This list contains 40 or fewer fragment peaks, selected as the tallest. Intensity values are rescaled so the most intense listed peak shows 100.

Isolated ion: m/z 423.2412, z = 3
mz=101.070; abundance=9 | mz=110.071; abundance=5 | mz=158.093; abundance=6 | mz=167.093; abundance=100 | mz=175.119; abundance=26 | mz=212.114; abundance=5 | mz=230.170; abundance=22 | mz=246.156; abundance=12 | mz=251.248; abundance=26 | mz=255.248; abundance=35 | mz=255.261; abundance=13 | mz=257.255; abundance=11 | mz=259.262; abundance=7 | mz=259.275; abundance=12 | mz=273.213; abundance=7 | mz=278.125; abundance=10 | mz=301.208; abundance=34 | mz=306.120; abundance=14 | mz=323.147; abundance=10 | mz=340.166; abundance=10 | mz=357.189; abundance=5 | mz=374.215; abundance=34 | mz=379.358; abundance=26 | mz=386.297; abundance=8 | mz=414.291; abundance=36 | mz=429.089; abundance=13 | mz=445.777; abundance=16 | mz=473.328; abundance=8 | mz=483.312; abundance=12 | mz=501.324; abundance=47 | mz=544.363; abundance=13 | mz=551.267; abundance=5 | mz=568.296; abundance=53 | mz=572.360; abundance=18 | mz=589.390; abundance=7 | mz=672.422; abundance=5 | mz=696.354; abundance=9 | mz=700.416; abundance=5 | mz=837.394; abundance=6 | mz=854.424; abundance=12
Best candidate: [TMT6plex]-ALSAQH[Carbamidomethyl]QAR
Confidence: fairly confident, 90%
Molecular formula: C50[13C]4H91N18[15N]O16
Calculated mass: 1266.6996 Da
Intensity explained: 59%
Backbone bonds with an ion: 8 of 8
From protein: Endoplasmic reticulum chaperone BIP (A0A3Q2EDD4)
Location: 296-304
Species: Cyprinodon variegatus
Peak assignments:
mz=101.070; abundance=9; assignment=Q immonium | mz=110.071; abundance=5; assignment=H immonium | mz=158.093; abundance=6; assignment=y_1-NH3 | mz=167.093; abundance=100; assignment=unassigned | mz=175.119; abundance=26; assignment=y_1 | mz=212.114; abundance=5; assignment=unassigned | mz=230.170; abundance=22; assignment=intact tag | mz=246.156; abundance=12; assignment=y_2 | mz=251.248; abundance=26; assignment=unassigned | mz=255.248; abundance=35; assignment=unassigned | mz=255.261; abundance=13; assignment=unassigned | mz=257.255; abundance=11; assignment=unassigned | mz=259.262; abundance=7; assignment=unassigned | mz=259.275; abundance=12; assignment=unassigned | mz=273.213; abundance=7; assignment=a_1 | mz=278.125; abundance=10; assignment=unassigned | mz=301.208; abundance=34; assignment=b_1 | mz=306.120; abundance=14; assignment=unassigned | mz=323.147; abundance=10; assignment=int(QH[Carbamidomethyl]) | mz=340.166; abundance=10; assignment=y_5-NH3++ | mz=357.189; abundance=5; assignment=y_3-NH3 | mz=374.215; abundance=34; assignment=y_3 | mz=379.358; abundance=26; assignment=unassigned | mz=386.297; abundance=8; assignment=a_2 | mz=414.291; abundance=36; assignment=b_2 | mz=429.089; abundance=13; assignment=unassigned | mz=445.777; abundance=16; assignment=unassigned | mz=473.328; abundance=8; assignment=a_3 | mz=483.312; abundance=12; assignment=b_3-H2O | mz=501.324; abundance=47; assignment=b_3 | mz=544.363; abundance=13; assignment=a_4 | mz=551.267; abundance=5; assignment=y_4-NH3 | mz=568.296; abundance=53; assignment=y_4 | mz=572.360; abundance=18; assignment=b_4 | mz=589.390; abundance=7; assignment=unassigned | mz=672.422; abundance=5; assignment=a_5 | mz=696.354; abundance=9; assignment=y_5 | mz=700.416; abundance=5; assignment=b_5 | mz=837.394; abundance=6; assignment=y_7-NH3 | mz=854.424; abundance=12; assignment=y_7

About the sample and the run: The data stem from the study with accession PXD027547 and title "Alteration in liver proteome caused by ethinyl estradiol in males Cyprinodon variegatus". Sampled organism(s): Cyprinodon variegatus. Sample details: run type: fraction series; material: liver; sex: male; TMT mix: 5 ethinyl estradiol 100 ng/L pools and 5 solvent control (DMSO) pools; time: 7 days exposure. The enzyme used for digestion was trypsin. The data come from LTQ Orbitrap Elite.